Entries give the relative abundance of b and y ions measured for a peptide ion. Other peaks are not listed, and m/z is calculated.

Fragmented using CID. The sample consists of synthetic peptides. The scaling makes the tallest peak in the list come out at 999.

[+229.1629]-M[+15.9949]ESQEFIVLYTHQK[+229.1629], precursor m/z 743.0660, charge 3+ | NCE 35
321.200(300) [y3++]
371.724(200) [y4++]
376.276(599) [y1+]
377.206(100) [b1+]
453.256(200) [y5++]
504.334(899) [y2+]
509.798(300) [y6++]
559.332(200) [y7++]
641.393(999) [y3+]
689.408(200) [y9++]
721.339(100) [b4+]
850.381(500) [b5+]
861.475(100) [y12++]
862.432(100) [b12++]
905.504(899) [y5+]
926.461(500) [b13++]
997.450(599) [b6+]
1018.588(400) [y6+]
1110.534(300) [b7+]
1117.657(100) [y7+]
1209.602(300) [b8+]
1322.686(100) [b9+]

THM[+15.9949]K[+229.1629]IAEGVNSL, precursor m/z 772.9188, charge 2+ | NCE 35
239.114(45) [b2+]
333.177(57) [y3+]
386.149(136) [b3+]
432.245(23) [y4+]
464.268(45) [b6++]
489.267(91) [y5+]
528.789(204) [b7++]
557.300(182) [b8++]
606.834(988) [b9++]
618.309(102) [y6+]
653.866(57) [y10++]
663.856(726) [b10++]
689.346(148) [y7+]
707.372(999) [b11++]
722.395(68) [y11++]
743.407(352) [b4+]
802.430(45) [y8+]
856.491(238) [b5+]
927.528(216) [b6+]
1056.571(295) [b7+]
1113.592(45) [b8+]
1159.688(57) [y9+]
1212.661(114) [b9+]
1306.724(91) [y10+]

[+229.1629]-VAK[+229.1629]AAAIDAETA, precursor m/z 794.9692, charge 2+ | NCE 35
329.239(20) [b1+]
400.276(10) [b2+]
485.826(130) [b6++]
542.368(120) [b7++]
599.882(999) [b8++]
635.400(250) [b9++]
699.922(909) [b10++]
750.445(250) [b11++]
757.534(30) [b3+]
828.571(20) [b4+]
899.608(40) [b5+]
970.645(40) [b6+]
1083.729(50) [b7+]
1198.756(20) [b8+]
1260.700(20) [y11+]
1269.793(10) [b9+]
1398.836(10) [b10+]

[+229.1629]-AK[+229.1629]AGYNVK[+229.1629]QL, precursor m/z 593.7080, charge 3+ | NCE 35
301.207(68) [b1+]
329.736(91) [b2++]
365.255(68) [b3++]
393.766(182) [b4++]
475.297(386) [b5++]
497.300(45) [y6++]
525.811(68) [y7++]
532.319(999) [b6++]
561.329(91) [y8++]
581.853(522) [b7++]
617.418(568) [y3+]
716.487(136) [y4+]
739.958(227) [y9++]
760.482(272) [b8++]
786.524(45) [b4+]
824.511(45) [b9++]
830.530(272) [y5+]
949.587(45) [b5+]
993.593(45) [y6+]
1050.615(91) [y7+]
1063.630(45) [b6+]
1121.652(91) [y8+]
1162.698(68) [b7+]

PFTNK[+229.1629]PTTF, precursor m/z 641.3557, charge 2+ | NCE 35
245.128(70) [b2+]
267.134(80) [y2+]
346.176(50) [b3+]
368.182(10) [y3+]
409.242(90) [b5++]
411.750(10) [y5++]
457.768(70) [b6++]
460.219(50) [b4+]
465.234(549) [y4+]
468.771(10) [y6++]
508.292(90) [b7++]
519.295(70) [y7++]
558.816(460) [b8++]
592.829(60) [y8++]
817.477(999) [b5+]
822.492(90) [y5+]
936.535(140) [y6+]
1015.577(10) [b7+]
1037.583(260) [y7+]
1184.651(20) [y8+]

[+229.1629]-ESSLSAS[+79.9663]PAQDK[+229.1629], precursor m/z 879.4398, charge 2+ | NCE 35
359.213(70) [b1+]
376.276(320) [y1+]
446.245(40) [b2+]
491.303(70) [y2+]
533.277(110) [b3+]
619.361(60) [y3+]
646.361(240) [b4+]
690.398(30) [y4+]
733.393(250) [b5+]
787.451(999) [y5+]
804.430(140) [b6+]
954.450(40) [y6+]
971.428(20) [b7+]
1025.487(30) [y7+]
1112.519(60) [y8+]
1139.518(30) [b9+]
1225.603(20) [y9+]
1267.577(40) [b10+]
1312.635(10) [y10+]
1382.604(160) [b11+]
1399.667(30) [y11+]

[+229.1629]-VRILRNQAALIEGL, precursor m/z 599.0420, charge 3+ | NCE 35
189.123(53) [y2+]
243.174(32) [b2++]
318.166(21) [y3+]
431.250(11) [y4+]
434.308(21) [b5++]
485.340(21) [b2+]
491.330(21) [b6++]
542.809(53) [y10++]
544.334(11) [y5+]
555.359(489) [b7++]
590.877(11) [b8++]
626.396(149) [b9++]
682.938(744) [b10++]
711.508(11) [b4+]
739.480(999) [b11++]
804.001(755) [b12++]
832.512(351) [b13++]
928.510(21) [y9+]

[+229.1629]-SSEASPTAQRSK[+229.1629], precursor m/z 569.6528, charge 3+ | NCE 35
310.208(31) [y3++]
317.202(125) [b1+]
374.237(62) [y4++]
376.276(343) [y1+]
404.234(94) [b2+]
409.756(94) [y5++]
460.280(62) [y6++]
463.308(687) [y2+]
508.806(281) [y7++]
533.277(656) [b3+]
552.322(812) [y8++]
587.841(999) [y9++]
604.314(375) [b4+]
619.409(62) [y3+]
622.825(343) [b10++]
652.362(375) [y10++]
666.341(125) [b11++]
691.346(937) [b5+]
695.878(406) [y11++]
747.467(62) [y4+]
788.399(62) [b6+]
818.505(62) [y5+]
889.446(156) [b7+]
960.484(94) [b8+]
1016.605(94) [y7+]
1088.542(31) [b9+]
1103.637(62) [y8+]

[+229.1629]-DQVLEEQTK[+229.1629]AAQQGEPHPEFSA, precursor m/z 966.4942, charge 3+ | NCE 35
324.155(20) [y3+]
345.197(40) [b1+]
473.256(40) [b2+]
550.251(260) [y5+]
572.324(60) [b3+]
685.408(60) [b4+]
687.310(20) [y6+]
765.432(190) [b9++]
784.362(330) [y7+]
800.951(120) [b10++]
814.451(100) [b5+]
836.470(210) [b11++]
863.442(10) [y14++]
900.499(260) [b12++]
913.405(20) [y8+]
943.493(70) [b6+]
964.528(30) [b13++]
970.427(30) [y9+]
977.995(20) [y16++]
993.039(200) [b14++]
1042.516(20) [y17++]
1057.560(999) [b15++]
1071.552(40) [b7+]
1098.485(10) [y10+]
1106.087(40) [b16++]
1107.037(50) [y18++]
1163.579(40) [y19++]
1172.600(30) [b8+]
1174.616(390) [b17++]
1213.114(10) [y20++]
1277.143(20) [y21++]
1297.581(30) [y12+]
1368.618(30) [y13+]
1529.858(20) [b9+]
1600.895(20) [b10+]
1671.932(20) [b11+]

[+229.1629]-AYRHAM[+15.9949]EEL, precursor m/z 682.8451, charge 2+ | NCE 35
261.145(10) [y2+]
301.207(40) [b1+]
379.219(30) [b4++]
414.738(90) [b5++]
464.271(50) [b2+]
488.255(90) [b6++]
532.745(20) [y8++]
537.222(40) [y4+]
552.777(310) [b7++]
608.260(280) [y5+]
617.298(999) [b8++]
620.372(160) [b3+]
745.319(80) [y6+]
757.431(40) [b4+]
828.468(50) [b5+]
901.420(40) [y7+]
975.503(10) [b6+]
1064.483(60) [y8+]